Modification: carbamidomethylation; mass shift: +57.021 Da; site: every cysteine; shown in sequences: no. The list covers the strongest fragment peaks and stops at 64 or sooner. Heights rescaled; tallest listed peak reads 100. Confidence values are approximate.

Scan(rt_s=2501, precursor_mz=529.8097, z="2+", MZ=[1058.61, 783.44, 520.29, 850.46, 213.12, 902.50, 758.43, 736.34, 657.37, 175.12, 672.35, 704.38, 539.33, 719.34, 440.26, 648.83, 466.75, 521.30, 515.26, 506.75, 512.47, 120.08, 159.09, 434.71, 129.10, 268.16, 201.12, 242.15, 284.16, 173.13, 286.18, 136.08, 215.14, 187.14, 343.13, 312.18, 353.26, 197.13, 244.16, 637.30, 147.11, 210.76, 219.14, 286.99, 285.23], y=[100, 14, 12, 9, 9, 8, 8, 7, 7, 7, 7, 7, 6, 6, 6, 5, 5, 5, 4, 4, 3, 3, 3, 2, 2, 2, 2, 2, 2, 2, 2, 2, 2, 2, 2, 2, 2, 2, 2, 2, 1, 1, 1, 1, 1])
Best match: [+27.9949]-AAIRVPFTR
ID confidence: more likely than not
Observed mass: 1057.605 Da
Labelled peaks: {"1058.61": "precursor", "520.29": "y4", "758.43": "y6-17", "175.12": "y1", "539.33": "b5", "440.26": "b4", "521.30": "precursor-17(2+)", "120.08": "F immonium", "284.16": "b3"}

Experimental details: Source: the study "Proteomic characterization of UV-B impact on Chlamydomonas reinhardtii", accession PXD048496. Species sampled: Chlamydomonas reinhardtii. Sample conditions: material: cells, membrane-enriched pellet; treatment: UV-B; time: 16 h; medium: High Salt Medium. Digestion of the proteins employed trypsin. These spectra were measured on Q Exactive HF.